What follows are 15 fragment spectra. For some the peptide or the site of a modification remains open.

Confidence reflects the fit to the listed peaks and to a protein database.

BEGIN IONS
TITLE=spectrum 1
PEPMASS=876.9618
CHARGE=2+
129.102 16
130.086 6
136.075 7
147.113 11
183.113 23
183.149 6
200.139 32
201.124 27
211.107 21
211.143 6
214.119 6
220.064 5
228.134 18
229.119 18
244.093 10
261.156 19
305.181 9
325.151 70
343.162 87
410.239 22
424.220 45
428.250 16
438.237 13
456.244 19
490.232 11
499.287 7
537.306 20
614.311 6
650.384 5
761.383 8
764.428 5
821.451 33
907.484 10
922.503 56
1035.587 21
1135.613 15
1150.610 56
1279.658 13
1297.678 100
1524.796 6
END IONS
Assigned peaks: y11 = 1297.678; b3 = 343.162; b3-H2O = 325.151; y8 = 922.503; y10 = 1150.610; y3 = 424.220; y7 = 821.451; internal NI-CO = 200.139; a2 = 201.124; b2-H2O = 211.107; y9 = 1035.587; y4 = 537.306; y2 = 261.156; b4 = 456.244; b2 = 229.119; internal NI = 228.134; y1-H2O = 129.102; a4 = 428.250; y11-H2O = 1279.658; b4-H2O = 438.237; y1 = 147.113; internal NIFD = 490.232; immonium Y = 136.075; y1-NH3 = 130.086; y13 = 1524.796; internal VN = 214.119; y6 = 764.428; y5 = 650.384
Match: EVNIFDITGNLIYNK
Conf.: favoured
Alternatives: none
Measured neutral mass: 1751.909 Da

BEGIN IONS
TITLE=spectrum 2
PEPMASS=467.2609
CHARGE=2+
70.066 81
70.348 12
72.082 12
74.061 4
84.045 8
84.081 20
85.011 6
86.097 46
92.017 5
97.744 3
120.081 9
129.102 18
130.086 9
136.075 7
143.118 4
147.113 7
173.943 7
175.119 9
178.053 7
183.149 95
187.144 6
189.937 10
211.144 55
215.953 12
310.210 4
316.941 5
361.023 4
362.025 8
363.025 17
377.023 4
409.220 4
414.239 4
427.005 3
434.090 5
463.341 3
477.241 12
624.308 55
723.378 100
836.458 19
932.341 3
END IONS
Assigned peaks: y6 = 723.378; a2 = 183.149; immonium P = 70.066; b2 = 211.144; y5 = 624.308; immonium L/I = 86.097; y7 = 836.458; y4 = 477.241; immonium V = 72.082; immonium F = 120.081; y1 = 175.119; immonium T = 74.061; b3 = 310.210
Match: PIVFTSNR
Conf.: secure
Alternatives: none
PTMs: none | Monoisotopic mass: 932.5080 Da | Explained intensity: 71% | Bond coverage: 5 of 7 | Measured neutral mass: 932.507 Da | Order taken from the database: T5-N7

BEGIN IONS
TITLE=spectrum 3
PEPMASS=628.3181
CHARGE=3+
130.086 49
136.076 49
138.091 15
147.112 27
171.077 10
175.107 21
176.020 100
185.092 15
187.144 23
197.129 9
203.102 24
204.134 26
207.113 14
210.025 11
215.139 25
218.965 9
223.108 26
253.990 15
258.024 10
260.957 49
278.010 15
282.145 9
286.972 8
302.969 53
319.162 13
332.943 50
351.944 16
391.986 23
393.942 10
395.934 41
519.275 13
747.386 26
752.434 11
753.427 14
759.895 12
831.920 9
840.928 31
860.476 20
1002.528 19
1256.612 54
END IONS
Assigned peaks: y1-NH3 = 130.086; y15^2 = 840.928; y1 = 147.112; y7 = 747.386; y2 = 204.134; b2 = 203.102; a2 = 175.107; y8 = 860.476; b2-H2O = 185.092; y5 = 519.275; y3 = 319.162; y15-H2O^2 = 831.920
Match: TTFSDKTNQIEVSLN[+0.9840]GK
Conf.: probable
Alternatives: none
PTMs: deamidation on N15 | Monoisotopic mass: 1881.9320 Da | Explained intensity: 28% | Bond coverage: 7 of 16 | Measured neutral mass: 1881.932 Da | Order taken from the database: F3-Q9, E11-V12, S13-L14

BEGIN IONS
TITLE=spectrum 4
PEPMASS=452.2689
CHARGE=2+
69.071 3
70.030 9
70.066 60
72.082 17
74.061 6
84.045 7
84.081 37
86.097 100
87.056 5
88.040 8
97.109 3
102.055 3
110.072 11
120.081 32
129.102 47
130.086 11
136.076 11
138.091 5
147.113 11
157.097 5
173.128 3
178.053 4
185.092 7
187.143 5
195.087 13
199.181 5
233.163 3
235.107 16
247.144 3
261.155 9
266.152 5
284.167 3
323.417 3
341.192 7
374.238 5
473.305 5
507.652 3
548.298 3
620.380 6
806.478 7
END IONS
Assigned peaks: immonium L/I = 86.097; immonium P = 70.066; y1-H2O = 129.102; immonium K-NH3 = 84.081; immonium F = 120.081; immonium V = 72.082; y1 = 147.113; y1-NH3 = 130.086; y2 = 261.155; y7 = 806.478; b2 = 185.092; y5 = 620.380; a2 = 157.097; y4 = 473.305; b3-H2O = 266.152; immonium N = 87.056; y3 = 374.238; internal VF = 247.144
Match: PSVFVLNK
Conf.: secure
Alternatives: none
PTMs: none | Monoisotopic mass: 902.5226 Da | Explained intensity: 73% | Bond coverage: 7 of 7 | Measured neutral mass: 902.523 Da | Order taken from the database: none

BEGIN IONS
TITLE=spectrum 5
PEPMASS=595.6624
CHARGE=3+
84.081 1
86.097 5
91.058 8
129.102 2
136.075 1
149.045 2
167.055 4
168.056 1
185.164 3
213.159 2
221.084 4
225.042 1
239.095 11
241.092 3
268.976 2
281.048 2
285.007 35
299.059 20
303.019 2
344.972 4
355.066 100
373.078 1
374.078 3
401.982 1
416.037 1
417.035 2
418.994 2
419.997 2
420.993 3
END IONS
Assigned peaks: -
Match: no reliable match
Measured neutral mass: 1783.965 Da

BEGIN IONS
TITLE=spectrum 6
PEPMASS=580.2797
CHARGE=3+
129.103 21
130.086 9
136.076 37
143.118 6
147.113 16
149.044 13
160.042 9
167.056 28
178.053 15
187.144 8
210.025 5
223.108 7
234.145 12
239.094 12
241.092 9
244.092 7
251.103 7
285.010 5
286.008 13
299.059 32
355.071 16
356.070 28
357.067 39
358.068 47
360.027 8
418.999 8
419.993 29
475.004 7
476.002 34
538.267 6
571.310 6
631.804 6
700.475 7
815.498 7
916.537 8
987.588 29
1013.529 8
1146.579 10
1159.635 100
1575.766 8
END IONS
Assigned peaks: immonium Y = 136.076; y1-H2O = 129.103; y1 = 147.113; y2 = 234.145; y10 = 1146.579; y1-NH3 = 130.086; y14 = 1575.766; b2 = 251.103; a2 = 223.108; b11^2 = 631.804; y9^2 = 538.267
Match: YSLNN[+0.9840]AKENINQDSK
Conf.: uncertain
Alternatives: YSLN[+0.9840]NAKENINQDSK (uncertain)
The peaks do not settle the modification site.
Measured neutral mass: 1737.817 Da

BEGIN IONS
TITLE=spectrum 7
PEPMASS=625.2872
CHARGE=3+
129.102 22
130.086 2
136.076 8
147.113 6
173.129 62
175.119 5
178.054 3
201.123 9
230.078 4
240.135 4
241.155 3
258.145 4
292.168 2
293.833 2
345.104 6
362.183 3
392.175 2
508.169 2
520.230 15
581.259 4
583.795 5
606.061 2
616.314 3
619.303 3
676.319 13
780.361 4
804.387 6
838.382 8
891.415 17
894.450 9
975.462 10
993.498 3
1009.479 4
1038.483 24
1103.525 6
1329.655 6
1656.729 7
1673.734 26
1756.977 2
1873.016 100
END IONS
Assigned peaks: -
Match: unassigned
Measured neutral mass: 1872.840 Da

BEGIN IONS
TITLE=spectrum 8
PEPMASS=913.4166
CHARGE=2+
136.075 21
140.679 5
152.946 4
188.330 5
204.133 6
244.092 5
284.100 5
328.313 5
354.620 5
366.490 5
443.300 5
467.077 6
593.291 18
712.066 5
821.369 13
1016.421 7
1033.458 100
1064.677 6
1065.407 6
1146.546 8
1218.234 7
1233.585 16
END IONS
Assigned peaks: y9 = 1033.458; immonium Y = 136.075; y5 = 593.291; y11 = 1233.585; y7 = 821.369; y10 = 1146.546; y9-NH3 = 1016.421; y2 = 204.133; internal NE = 244.092
Match: SVYNESLPDNNPYEGK
Conf.: probable
Alternatives: none
PTMs: none | Monoisotopic mass: 1824.8166 Da | Explained intensity: 74% | Bond coverage: 6 of 15 | Measured neutral mass: 1824.819 Da | Order taken from the database: S1-E5, P8-D9, P12-E14, G15-K16

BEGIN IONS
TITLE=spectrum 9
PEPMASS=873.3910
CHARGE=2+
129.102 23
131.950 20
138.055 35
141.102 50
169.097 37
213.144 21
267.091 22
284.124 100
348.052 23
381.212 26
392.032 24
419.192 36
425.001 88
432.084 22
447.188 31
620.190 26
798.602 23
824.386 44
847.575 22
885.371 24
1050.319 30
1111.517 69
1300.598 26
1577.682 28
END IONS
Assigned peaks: b3 = 284.124; y9 = 1111.517; a2 = 141.102; y7 = 824.386; b2 = 169.097; a4 = 419.192; b4 = 447.188; y13 = 1577.682; y3 = 381.212; y1-H2O = 129.102
Match: PADYSTWTSNQNFSK
Conf.: probable
Alternatives: none
PTMs: none | Monoisotopic mass: 1744.7693 Da | Explained intensity: 52% | Bond coverage: 6 of 14 | Measured neutral mass: 1744.767 Da | Order taken from the database: P1-A2, S5-T6, W7-T8, S9-N12, F13-K15

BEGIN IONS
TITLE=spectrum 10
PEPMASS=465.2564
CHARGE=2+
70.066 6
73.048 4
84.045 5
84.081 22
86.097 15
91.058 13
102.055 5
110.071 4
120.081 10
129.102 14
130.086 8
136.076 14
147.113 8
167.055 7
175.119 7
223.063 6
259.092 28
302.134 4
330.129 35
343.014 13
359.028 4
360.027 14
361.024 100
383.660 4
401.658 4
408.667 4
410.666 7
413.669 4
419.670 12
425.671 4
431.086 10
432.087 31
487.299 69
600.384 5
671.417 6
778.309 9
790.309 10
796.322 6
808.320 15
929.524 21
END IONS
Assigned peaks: y4 = 487.299; b3 = 330.129; b2 = 259.092; immonium K-NH3 = 84.081; immonium L/I = 86.097; y1 = 175.119; immonium P = 70.066; y6 = 671.417; a1 = 102.055; immonium E-H2O = 84.045; y5 = 600.384; a3 = 302.134
Match: [+27.9949]-TEAIPSKR
Conf.: probable
Alternatives: none
PTMs: formylation on the N-terminus | Monoisotopic mass: 928.4978 Da | Explained intensity: 37% | Bond coverage: 4 of 7 | Measured neutral mass: 928.498 Da | Order taken from the database: T1-E2, P5-K7

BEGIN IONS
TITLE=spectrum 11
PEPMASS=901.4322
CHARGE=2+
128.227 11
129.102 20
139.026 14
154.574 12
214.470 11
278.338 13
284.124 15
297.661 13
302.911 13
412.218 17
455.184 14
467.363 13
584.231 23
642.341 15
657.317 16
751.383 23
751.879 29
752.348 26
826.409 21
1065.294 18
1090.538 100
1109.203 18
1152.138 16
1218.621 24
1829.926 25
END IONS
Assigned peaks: y11 = 1090.538; y15^2+i = 751.879; y7 = 752.348; y12 = 1218.621; b6 = 584.231; y15^2 = 751.383; y1-H2O = 129.102; internal PGEK = 412.218; internal PGE = 284.124; b5 = 455.184
Match: GENPGEKPAAVSSAE[+57.0215]SSK
Conf.: outside chance
Alternatives: none
Measured neutral mass: 1800.850 Da

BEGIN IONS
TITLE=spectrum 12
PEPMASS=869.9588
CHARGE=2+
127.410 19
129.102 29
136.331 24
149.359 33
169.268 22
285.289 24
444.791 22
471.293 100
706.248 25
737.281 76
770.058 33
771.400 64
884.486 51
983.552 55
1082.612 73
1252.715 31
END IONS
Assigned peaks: y4 = 471.293; y10 = 1082.612; y7 = 771.400; y9 = 983.552; y8 = 884.486; y12 = 1252.715; y1-H2O = 129.102
Match: AGDWGGIVVLGD[+57.0215]APINK
Conf.: uncertain
Alternatives: none
Measured neutral mass: 1737.903 Da

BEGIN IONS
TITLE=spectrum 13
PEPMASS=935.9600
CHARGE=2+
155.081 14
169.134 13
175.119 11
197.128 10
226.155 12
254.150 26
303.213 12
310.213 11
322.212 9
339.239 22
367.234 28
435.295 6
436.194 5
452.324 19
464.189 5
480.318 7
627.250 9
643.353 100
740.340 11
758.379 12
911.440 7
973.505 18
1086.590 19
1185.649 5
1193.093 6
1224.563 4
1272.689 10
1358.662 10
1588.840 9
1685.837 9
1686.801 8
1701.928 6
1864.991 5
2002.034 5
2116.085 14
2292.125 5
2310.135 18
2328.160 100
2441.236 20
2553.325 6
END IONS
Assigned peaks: y12 = 1358.662; y15 = 1686.801; y8 = 911.440
Match: LANN[+0.9840]VGYNLTGSYLNEK
Conf.: outside chance
Alternatives: LAN[+0.9840]NVGYNLTGSYLNEK (outside chance)
The peaks do not settle the modification site.
Measured neutral mass: 1869.905 Da

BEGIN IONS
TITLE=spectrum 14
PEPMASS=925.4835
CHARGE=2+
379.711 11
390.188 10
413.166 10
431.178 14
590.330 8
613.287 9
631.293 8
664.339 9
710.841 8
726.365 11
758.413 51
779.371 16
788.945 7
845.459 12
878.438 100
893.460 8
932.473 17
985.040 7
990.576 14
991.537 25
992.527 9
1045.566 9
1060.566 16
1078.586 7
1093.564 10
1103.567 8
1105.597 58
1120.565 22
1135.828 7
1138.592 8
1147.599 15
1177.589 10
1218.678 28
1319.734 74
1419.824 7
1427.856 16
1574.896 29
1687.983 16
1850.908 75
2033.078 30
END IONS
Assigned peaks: y11 = 1319.734; y9 = 1105.597; y10 = 1218.678; y8 = 990.576; b4 = 431.178; b7-H2O = 726.365; b4-H2O = 413.166; b6-H2O = 613.287; b6 = 631.293
Match: DVSEVTIDYQLQLLGR at M+1
Conf.: probable
Alternatives: none
PTMs: none | Monoisotopic mass: 1847.9629 Da | Explained intensity: 28% | Bond coverage: 5 of 15 | Measured neutral mass: 1848.952 Da (M+1 peak) | Order taken from the database: D1-E4, Y9-R16

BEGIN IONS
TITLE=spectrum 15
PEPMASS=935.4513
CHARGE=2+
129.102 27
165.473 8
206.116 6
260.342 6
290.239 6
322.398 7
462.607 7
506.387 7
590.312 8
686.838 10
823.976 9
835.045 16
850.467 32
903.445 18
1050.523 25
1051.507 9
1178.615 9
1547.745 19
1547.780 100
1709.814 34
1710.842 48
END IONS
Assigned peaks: -
Match: no confident match
Measured neutral mass: 1868.888 Da

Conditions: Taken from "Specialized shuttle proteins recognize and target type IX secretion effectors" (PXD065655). The sample analysed here came from Flavobacterium johnsoniae. The proteins had been digested by trypsin. MS instrument: Q Exactive Plus. Where isotope peaks gave a fragment's charge, it was converted to its singly charged m/z.